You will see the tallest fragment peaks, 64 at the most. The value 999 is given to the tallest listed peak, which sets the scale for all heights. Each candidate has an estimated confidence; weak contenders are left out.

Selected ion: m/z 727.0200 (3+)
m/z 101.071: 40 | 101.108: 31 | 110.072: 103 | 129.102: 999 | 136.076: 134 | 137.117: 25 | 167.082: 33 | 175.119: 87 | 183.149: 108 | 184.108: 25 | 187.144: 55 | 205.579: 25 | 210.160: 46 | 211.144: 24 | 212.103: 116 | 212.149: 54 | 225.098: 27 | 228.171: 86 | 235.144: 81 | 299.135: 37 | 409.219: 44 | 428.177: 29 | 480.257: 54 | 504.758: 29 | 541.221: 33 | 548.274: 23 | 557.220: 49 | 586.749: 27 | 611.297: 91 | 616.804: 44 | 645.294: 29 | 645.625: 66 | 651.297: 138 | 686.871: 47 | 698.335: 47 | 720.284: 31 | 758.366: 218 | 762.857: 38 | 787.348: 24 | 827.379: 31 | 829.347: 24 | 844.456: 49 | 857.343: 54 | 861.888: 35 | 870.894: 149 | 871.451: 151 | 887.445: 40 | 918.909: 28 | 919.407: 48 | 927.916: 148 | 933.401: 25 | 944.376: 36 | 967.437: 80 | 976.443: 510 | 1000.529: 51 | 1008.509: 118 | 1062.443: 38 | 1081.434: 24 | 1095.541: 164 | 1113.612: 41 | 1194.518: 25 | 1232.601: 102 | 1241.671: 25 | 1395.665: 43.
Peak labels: a1 (101.108); Imm-H (110.072); Imm-Y (136.076); y1 (175.119); int PN-CO (184.108); b2-H2O (210.160); b2-NH3 (211.144); int PN (212.103); int HS (225.098); b2 (228.171); int PNS (299.135); y3 (409.219); int PNSE (428.177); y4 (480.257); y8 2+ (504.758); y9 2+ (548.274); int PNSEE (557.220); y5 (611.297); y10 2+ (616.804); y16 3+ (651.297); y11 2+ (698.335); int PNSEEY (720.284); y6 (758.366); y12 2+ (762.857); y13 2+ (827.379); y14-H2O 2+ (861.888); y14 2+ (870.894); y7 (871.451); y15-H2O 2+ (918.909); y15-NH3 2+ (919.407); y15 2+ (927.916); y16 2+ (976.443); y8 (1008.509); y9 (1095.541); y10 (1232.601); y11 (1395.665)
Candidate: KVPNSEEYHSHLFMAYAR 0.99
PTMs: none | Molecular formula: C98H143N27O28S | Mass error: +3.0 ppm | Cleavages seen: 15 of 17

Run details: The biological material was derived from Homo sapiens. The sample: strain: HEK293; material: cells; method: SILAC labelling; fraction: 14. The sample was digested using trypsin. Ions fragmented via HCD.